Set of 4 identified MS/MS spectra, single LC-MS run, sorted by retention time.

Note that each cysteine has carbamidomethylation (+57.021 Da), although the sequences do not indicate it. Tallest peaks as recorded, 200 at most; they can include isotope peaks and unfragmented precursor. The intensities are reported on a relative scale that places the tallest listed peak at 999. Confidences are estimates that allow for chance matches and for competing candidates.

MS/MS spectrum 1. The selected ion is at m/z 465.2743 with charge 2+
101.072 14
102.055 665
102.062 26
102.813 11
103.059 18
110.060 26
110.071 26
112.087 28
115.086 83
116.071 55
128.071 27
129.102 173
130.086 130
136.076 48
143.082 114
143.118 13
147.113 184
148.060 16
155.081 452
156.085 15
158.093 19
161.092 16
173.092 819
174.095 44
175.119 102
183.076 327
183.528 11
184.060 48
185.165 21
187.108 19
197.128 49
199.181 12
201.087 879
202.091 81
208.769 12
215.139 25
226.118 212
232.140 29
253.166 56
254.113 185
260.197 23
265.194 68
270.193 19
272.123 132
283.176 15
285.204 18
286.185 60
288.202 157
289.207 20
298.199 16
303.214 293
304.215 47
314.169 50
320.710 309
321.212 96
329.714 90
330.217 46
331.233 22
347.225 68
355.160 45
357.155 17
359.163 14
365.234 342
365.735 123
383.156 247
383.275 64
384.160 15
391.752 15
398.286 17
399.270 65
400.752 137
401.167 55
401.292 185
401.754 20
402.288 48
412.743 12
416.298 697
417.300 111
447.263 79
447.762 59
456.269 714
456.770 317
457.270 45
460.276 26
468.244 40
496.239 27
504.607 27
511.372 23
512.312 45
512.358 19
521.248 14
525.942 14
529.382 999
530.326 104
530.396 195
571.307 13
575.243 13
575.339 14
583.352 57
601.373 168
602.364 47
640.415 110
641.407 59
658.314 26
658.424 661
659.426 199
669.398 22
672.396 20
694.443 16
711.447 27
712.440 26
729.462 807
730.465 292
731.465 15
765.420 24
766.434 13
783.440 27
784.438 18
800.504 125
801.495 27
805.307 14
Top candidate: EAAEIIRK [99%]
Peaks accounted for:
147.113	y1 +K
303.214	y2 +R
416.298	y3 +I
529.382	y4 +I
265.194	y4++
658.424	y5 +E
329.714	y5++
729.462	y6 +A
365.234	y6++
800.504	y7 +A
400.752	y7++
201.087	b2 +EA
272.123	b3 +A
401.167	b4 +E
783.440	b7 +IIR
129.102	y1-H2O
130.086	y1-NH3
285.204	y2-H2O
286.185	y2-NH3
398.286	y3-H2O
399.270	y3-NH3
511.372	y4-H2O
512.358	y4-NH3
640.415	y5-H2O
320.710	y5-H2O++
711.447	y6-H2O
712.440	y6-NH3
391.752	y7-H2O++
183.076	b2-H2O
254.113	b3-H2O
383.156	b4-H2O
496.239	b5-H2O
765.420	b7-H2O
102.055	a1
173.092	a2
456.269	precursor-H2O++
115.086	int. AA-CO
143.082	int. AA
270.193	int. IR
314.169	int. AEI
383.275	int. IIR
112.087	imm. R-NH3
103.059	a1 isotope
174.095	a2 isotope
202.091	b2 isotope
304.215	y2 isotope
321.212	y5-H2O++ isotope
330.217	y5++ isotope
365.735	y6++ isotope
384.160	b4-H2O isotope
417.300	y3 isotope
456.770	precursor-H2O++ isotope
457.270	precursor-H2O++ 2nd isotope
659.426	y5 isotope
730.465	y6 isotope
731.465	y6 2nd isotope
784.438	b7 isotope

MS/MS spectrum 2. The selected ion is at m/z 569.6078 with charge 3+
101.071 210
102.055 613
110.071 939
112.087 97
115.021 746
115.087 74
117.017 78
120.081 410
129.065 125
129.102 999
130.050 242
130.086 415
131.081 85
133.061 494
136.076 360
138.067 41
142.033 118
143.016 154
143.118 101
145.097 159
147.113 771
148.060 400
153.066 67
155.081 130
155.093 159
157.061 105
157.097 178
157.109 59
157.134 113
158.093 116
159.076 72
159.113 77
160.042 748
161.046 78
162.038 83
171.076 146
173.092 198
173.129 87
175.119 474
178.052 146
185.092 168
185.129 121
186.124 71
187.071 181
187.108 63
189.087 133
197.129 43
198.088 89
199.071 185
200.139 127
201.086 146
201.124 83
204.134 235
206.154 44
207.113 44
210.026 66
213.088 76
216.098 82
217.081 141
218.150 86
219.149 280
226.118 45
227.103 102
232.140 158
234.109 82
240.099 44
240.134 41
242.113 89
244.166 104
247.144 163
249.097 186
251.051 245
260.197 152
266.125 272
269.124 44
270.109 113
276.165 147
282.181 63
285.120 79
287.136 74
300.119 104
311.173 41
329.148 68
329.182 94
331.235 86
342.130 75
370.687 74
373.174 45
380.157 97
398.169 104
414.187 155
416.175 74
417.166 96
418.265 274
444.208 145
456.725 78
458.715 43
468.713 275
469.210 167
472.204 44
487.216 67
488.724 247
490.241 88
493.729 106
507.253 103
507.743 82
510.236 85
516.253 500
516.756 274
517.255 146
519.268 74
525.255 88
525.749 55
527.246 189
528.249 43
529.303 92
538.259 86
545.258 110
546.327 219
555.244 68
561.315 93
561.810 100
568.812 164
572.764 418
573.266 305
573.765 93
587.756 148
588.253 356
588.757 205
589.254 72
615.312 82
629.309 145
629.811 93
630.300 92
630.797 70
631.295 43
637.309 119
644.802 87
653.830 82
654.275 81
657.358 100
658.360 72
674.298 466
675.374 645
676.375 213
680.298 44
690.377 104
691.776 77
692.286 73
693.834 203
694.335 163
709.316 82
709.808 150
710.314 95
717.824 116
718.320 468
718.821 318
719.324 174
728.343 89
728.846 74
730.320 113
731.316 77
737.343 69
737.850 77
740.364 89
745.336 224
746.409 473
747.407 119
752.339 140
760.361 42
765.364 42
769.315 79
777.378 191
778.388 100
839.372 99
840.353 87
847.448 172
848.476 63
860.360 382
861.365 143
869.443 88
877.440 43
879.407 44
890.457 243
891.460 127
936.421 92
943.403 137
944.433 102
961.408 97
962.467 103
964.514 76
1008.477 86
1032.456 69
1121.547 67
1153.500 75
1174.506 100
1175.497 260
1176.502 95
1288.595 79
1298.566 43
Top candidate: KAEDTEADTAEQSAIK [99%]
Peaks accounted for:
147.113	y1 +K
260.197	y2 +I
331.235	y3 +A
418.265	y4 +S
546.327	y5 +Q
746.409	y7 +AE
847.448	y8 +T
200.139	b2 +KA
329.182	b3 +E
444.208	b4 +D
545.258	b5 +T
674.298	b6 +E
745.336	b7 +A
373.174	b7++
860.360	b8 +D
961.408	b9 +T
1032.456	b10 +A
129.102	y1-H2O
130.086	y1-NH3
201.124	y4-NH3++
657.358	y6-H2O
311.173	b3-H2O
527.246	b5-H2O
943.403	b9-H2O
472.204	b9-H2O++
269.124	int. QSA-H2O
287.136	int. QSA
329.148	int. AEQ
416.175	int. AEQS
101.071	imm. Q
102.055	imm. E
528.249	b5-H2O isotope
658.360	y6-H2O isotope
747.407	y7 isotope
861.365	b8 isotope

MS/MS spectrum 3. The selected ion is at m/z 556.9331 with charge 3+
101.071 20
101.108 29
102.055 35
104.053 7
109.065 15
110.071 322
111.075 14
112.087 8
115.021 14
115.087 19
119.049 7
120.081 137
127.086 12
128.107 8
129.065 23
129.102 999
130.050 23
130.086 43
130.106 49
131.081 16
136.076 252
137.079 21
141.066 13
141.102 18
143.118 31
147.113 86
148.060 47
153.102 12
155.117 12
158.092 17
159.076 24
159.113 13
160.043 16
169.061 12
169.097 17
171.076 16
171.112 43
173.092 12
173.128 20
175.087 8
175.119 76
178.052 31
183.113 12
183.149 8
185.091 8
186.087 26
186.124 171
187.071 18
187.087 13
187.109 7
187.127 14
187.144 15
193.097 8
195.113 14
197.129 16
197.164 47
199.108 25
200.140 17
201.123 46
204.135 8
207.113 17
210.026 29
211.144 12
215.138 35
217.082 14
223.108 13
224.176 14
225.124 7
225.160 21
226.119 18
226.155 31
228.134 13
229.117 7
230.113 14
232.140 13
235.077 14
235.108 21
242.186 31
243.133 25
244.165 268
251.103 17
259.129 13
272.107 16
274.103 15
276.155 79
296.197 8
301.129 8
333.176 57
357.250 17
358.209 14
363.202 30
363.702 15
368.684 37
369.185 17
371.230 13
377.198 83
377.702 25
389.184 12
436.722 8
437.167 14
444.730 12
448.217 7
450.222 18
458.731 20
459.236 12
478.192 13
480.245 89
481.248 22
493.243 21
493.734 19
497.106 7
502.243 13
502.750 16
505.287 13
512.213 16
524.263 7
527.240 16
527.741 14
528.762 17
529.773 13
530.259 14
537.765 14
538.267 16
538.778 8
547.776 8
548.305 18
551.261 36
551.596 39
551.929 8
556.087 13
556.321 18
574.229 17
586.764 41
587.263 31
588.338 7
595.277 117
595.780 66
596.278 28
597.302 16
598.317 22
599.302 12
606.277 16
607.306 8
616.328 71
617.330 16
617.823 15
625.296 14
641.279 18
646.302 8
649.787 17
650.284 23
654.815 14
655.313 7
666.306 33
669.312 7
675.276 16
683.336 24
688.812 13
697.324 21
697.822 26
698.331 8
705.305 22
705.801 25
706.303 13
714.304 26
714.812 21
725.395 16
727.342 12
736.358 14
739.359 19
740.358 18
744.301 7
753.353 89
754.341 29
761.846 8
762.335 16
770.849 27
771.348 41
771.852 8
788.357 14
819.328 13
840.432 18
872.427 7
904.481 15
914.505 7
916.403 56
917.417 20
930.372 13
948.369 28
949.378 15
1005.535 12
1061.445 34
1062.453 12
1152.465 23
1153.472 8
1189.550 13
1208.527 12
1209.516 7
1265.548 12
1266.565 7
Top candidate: KLESSAHYSADFGKE [99%]
Peaks accounted for:
148.060	y1 +E
276.155	y2 +K
333.176	y3 +G
480.245	y4 +F
595.277	y5 +D
666.306	y6 +A
753.353	y7 +S
916.403	y8 +Y
527.240	y9++ +H
606.277	y11++ +SA
649.787	y12++ +S
714.304	y13++ +E
770.849	y14++ +L
242.186	b2 +KL
371.230	b3 +E
616.328	b6 +SSA
377.198	b7++ +H
458.731	b8++ +Y
502.243	b9++ +S
537.765	b10++ +A
1189.550	b11 +D
697.324	b13++ +FG
130.050	y1-H2O
259.129	y2-NH3
641.279	y12-NH3++
705.305	y13-H2O++
705.801	y13-NH3++
761.846	y14-H2O++
762.335	y14-NH3++
224.176	b2-H2O
225.160	b2-NH3
598.317	b6-H2O
599.302	b6-NH3
736.358	b7-NH3
368.684	b7-NH3++
450.222	b8-NH3++
493.243	b9-H2O++
493.734	b9-NH3++
528.762	b10-H2O++
586.764	b11-NH3++
688.812	b13-NH3++
101.108	a1
588.338	a6
551.261	precursor-NH3+++
131.081	int. SA-CO
141.066	int. SA-H2O
159.076	int. SA
186.124	int. GK
187.071	int. AD
215.138	int. LE-CO
217.082	int. ES
223.108	int. YS-CO
225.124	int. LE-H2O
243.133	int. LE
251.103	int. YS
274.103	int. SAD
301.129	int. HY
437.167	int. YSAD
448.217	int. DFGK
102.055	imm. E
110.071	imm. H
120.081	imm. F
136.076	imm. Y
111.075	imm. H isotope
137.079	imm. Y isotope
369.185	b7-NH3++ isotope
377.702	b7++ isotope
459.236	b8++ isotope
481.248	y4 isotope
527.741	y9++ isotope
538.267	b10++ isotope
551.596	precursor-NH3+++ isotope
551.929	precursor-NH3+++ 2nd isotope
587.263	b11-NH3++ isotope
596.278	y5 isotope
617.330	b6 isotope
650.284	y12++ isotope
697.822	b13++ isotope
706.303	y13-NH3++ isotope
714.812	y13++ isotope
771.348	y14++ isotope
771.852	y14++ 2nd isotope

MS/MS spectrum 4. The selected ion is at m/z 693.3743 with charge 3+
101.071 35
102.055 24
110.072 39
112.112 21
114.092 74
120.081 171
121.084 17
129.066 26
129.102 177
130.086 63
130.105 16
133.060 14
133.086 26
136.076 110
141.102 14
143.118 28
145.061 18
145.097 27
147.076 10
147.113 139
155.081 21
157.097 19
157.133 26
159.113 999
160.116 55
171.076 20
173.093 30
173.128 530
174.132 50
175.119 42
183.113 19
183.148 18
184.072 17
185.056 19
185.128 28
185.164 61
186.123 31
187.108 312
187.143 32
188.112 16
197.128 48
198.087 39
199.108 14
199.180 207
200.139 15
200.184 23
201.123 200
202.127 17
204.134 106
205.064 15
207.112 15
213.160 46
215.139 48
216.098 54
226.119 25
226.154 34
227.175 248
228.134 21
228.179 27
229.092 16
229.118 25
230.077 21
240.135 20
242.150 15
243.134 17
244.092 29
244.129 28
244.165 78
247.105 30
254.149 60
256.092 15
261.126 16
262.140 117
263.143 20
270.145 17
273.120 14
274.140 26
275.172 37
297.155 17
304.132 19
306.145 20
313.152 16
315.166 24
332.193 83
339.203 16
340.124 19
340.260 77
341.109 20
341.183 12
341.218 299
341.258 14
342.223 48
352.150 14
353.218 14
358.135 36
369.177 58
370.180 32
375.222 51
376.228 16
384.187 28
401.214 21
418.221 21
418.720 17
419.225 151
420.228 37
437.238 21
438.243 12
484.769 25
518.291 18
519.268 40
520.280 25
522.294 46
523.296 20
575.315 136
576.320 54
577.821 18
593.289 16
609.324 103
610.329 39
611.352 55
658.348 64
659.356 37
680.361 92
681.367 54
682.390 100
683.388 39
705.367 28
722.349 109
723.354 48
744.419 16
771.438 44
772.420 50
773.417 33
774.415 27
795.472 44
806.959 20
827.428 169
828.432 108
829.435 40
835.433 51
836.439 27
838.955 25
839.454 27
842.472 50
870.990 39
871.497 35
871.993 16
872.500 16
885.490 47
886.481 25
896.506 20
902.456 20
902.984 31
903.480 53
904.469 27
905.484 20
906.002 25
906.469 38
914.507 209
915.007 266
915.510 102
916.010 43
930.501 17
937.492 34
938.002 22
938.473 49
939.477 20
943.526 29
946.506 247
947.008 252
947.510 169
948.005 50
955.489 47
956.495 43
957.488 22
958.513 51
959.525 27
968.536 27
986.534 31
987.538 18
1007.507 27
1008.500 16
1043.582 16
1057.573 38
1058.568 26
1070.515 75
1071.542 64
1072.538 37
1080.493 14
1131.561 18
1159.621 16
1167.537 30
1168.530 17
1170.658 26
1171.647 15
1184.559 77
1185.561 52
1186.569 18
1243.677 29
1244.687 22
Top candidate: SVSGAFRPGVLTALM[Oxidation]GVSGAGK [99%]
Peaks accounted for:
147.113	y1 +K
204.134	y2 +G
275.172	y3 +A
332.193	y4 +G
419.225	y5 +S
518.291	y6 +V
575.315	y7 +G
722.349	y8 +M[Oxidation]
835.433	y9 +L
418.221	y9++
906.469	y10 +A
838.955	y17++
902.984	y19++ +GA
946.506	y20++ +S
187.108	b2 +SV
274.140	b3 +S
705.367	b7
958.513	b10 +PGV
1243.677	b13 +LTA
129.102	y1-H2O
130.086	y1-NH3
186.123	y2-H2O
315.166	y4-NH3
401.214	y5-H2O
658.348	y8-CH4SO
771.438	y9-CH4SO
842.472	y10-CH4SO
943.526	y11-CH4SO
806.959	y17-CH4SO++
870.990	y19-CH4SO++
914.507	y20-CH4SO++
937.492	y20-H2O++
313.152	b4-H2O
384.187	b5-H2O
577.821	b12-H2O++
159.113	a2
198.087	int. SGA-H2O
216.098	int. SGA
226.119	int. VSG-H2O
244.129	int. VSG
254.149	int. PGV
273.120	int. SGAG
304.132	int. M[Oxidation]GV
120.081	imm. F
121.084	imm. F isotope
130.105	y1-H2O isotope
160.116	a2 isotope
188.112	b2 isotope
418.720	y9++ isotope
420.228	y5 isotope
576.320	y7 isotope
659.356	y8-CH4SO isotope
723.354	y8 isotope
836.439	y9 isotope
839.454	y17++ isotope
871.497	y19-CH4SO++ isotope
871.993	y19-CH4SO++ 2nd isotope
872.500	y19-CH4SO++ 3rd isotope
903.480	y19++ isotope
915.007	y20-CH4SO++ isotope
915.510	y20-CH4SO++ 2nd isotope
916.010	y20-CH4SO++ 3rd isotope
947.008	y20++ isotope
947.510	y20++ 2nd isotope
948.005	y20++ 3rd isotope
959.525	b10 isotope
1244.687	b13 isotope

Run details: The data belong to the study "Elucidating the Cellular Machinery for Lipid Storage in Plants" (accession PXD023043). Organism(s): Nicotiana benthamiana. Proteins were digested with trypsin. The instrument was Q Exactive.